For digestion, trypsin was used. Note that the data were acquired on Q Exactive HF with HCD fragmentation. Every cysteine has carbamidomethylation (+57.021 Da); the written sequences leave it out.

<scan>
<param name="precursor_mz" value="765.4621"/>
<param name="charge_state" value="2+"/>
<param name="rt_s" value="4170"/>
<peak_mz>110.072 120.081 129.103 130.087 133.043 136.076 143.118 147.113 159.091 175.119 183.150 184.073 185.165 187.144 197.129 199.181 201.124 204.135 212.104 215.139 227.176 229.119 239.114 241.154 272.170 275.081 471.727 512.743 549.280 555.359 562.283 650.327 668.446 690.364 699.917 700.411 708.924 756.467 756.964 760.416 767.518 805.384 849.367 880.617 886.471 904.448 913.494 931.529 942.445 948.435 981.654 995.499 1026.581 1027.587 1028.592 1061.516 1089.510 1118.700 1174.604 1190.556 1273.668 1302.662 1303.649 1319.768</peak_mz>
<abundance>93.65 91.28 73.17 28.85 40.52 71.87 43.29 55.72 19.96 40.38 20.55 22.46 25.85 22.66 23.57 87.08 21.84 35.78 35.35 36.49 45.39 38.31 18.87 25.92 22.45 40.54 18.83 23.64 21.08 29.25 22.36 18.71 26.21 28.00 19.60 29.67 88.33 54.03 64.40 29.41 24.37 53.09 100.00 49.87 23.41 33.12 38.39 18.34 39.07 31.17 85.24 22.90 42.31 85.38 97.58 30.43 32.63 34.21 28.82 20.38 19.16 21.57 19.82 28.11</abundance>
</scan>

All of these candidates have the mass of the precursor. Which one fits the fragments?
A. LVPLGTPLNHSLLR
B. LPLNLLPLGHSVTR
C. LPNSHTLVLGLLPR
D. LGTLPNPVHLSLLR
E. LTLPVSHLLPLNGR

The peptide is LPNSHTLVLGLLPR (C). The number of matched b and y ions is 2 for A, 3 for B, 11 for C, 2 for D and 3 for E.

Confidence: confident, 99%
What each peak is: y1 175.119; y2 272.170; y5 555.359; y6 668.446; y7 767.518; y9 981.654; y10 1118.700; y12 1319.768; y13^2+ 708.924; b5 549.280; b6 650.327; y13-H2O^2+ 699.917; y13-NH3^2+ 700.411; a2 183.150; precursor-H2O^2+ 756.467; imm H 110.072; precursor-H2O^2+ isotope 756.964